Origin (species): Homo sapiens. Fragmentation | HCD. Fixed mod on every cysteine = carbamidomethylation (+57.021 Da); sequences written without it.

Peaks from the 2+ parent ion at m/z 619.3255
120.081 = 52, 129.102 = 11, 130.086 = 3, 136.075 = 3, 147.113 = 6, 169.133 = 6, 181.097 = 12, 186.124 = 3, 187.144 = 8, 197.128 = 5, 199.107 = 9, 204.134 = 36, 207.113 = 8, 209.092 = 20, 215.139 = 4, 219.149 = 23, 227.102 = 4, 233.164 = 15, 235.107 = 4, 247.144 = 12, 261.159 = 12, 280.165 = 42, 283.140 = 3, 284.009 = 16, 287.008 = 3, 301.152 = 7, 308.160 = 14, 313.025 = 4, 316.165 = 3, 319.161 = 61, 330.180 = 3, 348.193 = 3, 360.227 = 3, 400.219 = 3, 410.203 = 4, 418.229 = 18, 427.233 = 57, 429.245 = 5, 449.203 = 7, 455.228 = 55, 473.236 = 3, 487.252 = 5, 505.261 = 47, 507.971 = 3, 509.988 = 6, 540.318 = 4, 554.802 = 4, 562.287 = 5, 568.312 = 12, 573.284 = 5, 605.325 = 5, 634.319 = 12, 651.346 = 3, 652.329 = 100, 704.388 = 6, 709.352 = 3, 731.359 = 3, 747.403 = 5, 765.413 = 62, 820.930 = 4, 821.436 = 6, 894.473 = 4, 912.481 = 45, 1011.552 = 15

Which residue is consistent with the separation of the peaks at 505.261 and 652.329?
The residue matching the gap of 147.068 is phenylalanine (F), residue mass 147.068.

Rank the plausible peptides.
EPVFLFSVN[Deamidated]GK, almost certain

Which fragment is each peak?
m/z 120.081: Imm-F
m/z 129.102: y1-H2O
m/z 130.086: y1-NH3
m/z 147.113: y1
m/z 169.133: internal PV-CO
m/z 186.124: y2-H2O
m/z 197.128: internal PV
m/z 199.107: a2
m/z 204.134: y2
m/z 207.113: internal FS-CO
m/z 209.092: b2-H2O
m/z 219.149: internal VF-CO
m/z 227.102: b2
m/z 233.164: internal FL-CO
m/z 235.107: internal FS
m/z 247.144: internal VF
m/z 261.159: internal FL
m/z 301.152: y3-H2O
m/z 308.160: b3-H2O
m/z 319.161: y3
m/z 330.180: internal LFS-H2O
m/z 348.193: internal LFS
m/z 360.227: internal VFL
m/z 400.219: y4-H2O
m/z 418.229: y4
m/z 449.203: internal FSVN[Deamidated]
m/z 455.228: b4-H2O
m/z 473.236: b4
m/z 487.252: y5-H2O
m/z 505.261: y5
m/z 554.802: y10^2
m/z 568.312: b5-H2O
m/z 634.319: y6-H2O
m/z 652.329: y6
m/z 747.403: y7-H2O
m/z 765.413: y7
m/z 894.473: y8-H2O
m/z 912.481: y8
m/z 1011.552: y9

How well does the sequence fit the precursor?
theoretical_mz=619.3268; error=-2.1 ppm.

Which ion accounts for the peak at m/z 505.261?
Peak m/z 505.261 -> y5: the last 5 residues (SVNGK), charge 1+.

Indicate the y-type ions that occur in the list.
y1, y2, y3, y4, y5, y6, y7, y8, y9 and y10.

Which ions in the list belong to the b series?
b2 and b4.